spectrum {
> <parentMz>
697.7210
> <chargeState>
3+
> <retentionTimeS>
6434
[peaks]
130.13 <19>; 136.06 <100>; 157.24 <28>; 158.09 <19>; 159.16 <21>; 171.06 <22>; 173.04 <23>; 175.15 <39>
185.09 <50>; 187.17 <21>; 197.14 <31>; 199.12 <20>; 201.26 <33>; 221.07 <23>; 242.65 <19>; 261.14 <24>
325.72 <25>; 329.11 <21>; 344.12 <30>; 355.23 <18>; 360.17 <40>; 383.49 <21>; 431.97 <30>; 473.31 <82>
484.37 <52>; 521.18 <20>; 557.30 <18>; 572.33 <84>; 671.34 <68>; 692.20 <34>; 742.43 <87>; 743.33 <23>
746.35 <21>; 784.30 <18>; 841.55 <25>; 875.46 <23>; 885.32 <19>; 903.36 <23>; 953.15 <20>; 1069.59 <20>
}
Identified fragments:
- 175.15: y1
- 360.17: y3
- 473.31: y4
- 572.33: y5
- 671.34: y6
- 841.55: y8
- 903.36: y16^2
- 185.09: b2
- 355.23: a4
- 742.43: y7 or b7
- 136.06: Y immonium
Assignment: LATPVFLESEYVAVVLANR
Confidence in the match: 99%
Molecular formula: C97H155N23O28
Monoisotopic mass: 2090.1412 Da
Precursor mass error: -0.0 ppm
Neutral mass: 2090.141 Da

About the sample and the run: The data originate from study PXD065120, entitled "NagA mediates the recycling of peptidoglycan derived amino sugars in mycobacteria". Sampled organism(s): Mycolicibacterium smegmatis. Conditions of this sample: material: whole cells; medium: Middlebrook 7H9; time: mid-exponential phase (OD600 0.8); genotype: nagA deletion mutant. Proteins were cut into peptides with trypsin. The peptides were measured on Orbitrap Fusion. Fragment m/z values are accurate only to about 0.5.